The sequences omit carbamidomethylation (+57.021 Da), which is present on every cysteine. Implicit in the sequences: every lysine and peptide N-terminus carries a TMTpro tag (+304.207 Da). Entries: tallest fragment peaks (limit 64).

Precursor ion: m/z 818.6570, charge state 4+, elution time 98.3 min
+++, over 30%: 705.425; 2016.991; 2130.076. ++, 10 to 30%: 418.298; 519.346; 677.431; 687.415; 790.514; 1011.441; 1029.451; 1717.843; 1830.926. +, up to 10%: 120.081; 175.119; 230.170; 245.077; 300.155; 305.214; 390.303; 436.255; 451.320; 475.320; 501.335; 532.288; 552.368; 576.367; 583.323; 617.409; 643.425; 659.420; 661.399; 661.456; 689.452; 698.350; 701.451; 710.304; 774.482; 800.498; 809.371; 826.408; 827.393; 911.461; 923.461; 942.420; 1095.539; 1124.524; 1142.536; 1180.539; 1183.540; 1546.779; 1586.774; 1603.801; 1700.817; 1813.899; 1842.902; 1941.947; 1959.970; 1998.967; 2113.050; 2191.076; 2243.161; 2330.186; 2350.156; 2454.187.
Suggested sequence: MFDEDSILGELNGPLREEIVNFNCR (confident, 99%)
Modifications: only the fixed ones | Error: +0.5 ppm | Matched intensity: 48% | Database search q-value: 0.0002 | From protein: Potassium/sodium hyperpolarization-activated cyclic nucleotide-gated channel 2 (Hcn2, Q9JKA9) | Protein positions: 485-509 | Taxon: Rattus norvegicus | Precursor neutral mass: 3270.599 Da
Matched peaks: 175.119 -> y1, 710.304 -> y5, 809.371 -> y6, 1180.539 -> y9, 1546.779 -> y12, 1603.801 -> y13, 1717.843 -> y14, 1830.926 -> y15, 1959.970 -> y16, 2016.991 -> y17, 2130.076 -> y18, 2243.161 -> y19, 2330.186 -> y20, 436.255 -> b1, 583.323 -> b2, 698.350 -> b3, 827.393 -> b4, 942.420 -> b5, 1029.451 -> b6, 1142.536 -> b7, 2350.156 -> b18, 1586.774 -> y13-17, 1700.817 -> y14-17, 1813.899 -> y15-17, 1941.947 -> y16-18, 1998.967 -> y17-18, 2113.050 -> y18-17, 1011.441 -> b6-18, 1124.524 -> b7-18, 245.077 -> internal DE, 300.155 -> internal LGE, 120.081 -> imm F, 305.214 -> tag ion
Probably co-isolated: FMQDPMEIFVDDETK (3+), giving 451.320 -> y1, 552.368 -> y2, 826.408 -> b4, 911.461 -> y5, 923.461 -> b5, 1183.540 -> b7

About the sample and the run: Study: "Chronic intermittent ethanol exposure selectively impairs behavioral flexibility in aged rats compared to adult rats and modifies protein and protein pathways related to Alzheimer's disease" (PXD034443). The biological material was derived from Rattus norvegicus. Recorded for this sample: material: hippocampus; time: young adult (8 weeks old at start); tmt mix: ethanol gavage and water gavage rats; fraction: 23. Cleavage enzyme: trypsin. MS used: Q Exactive HF.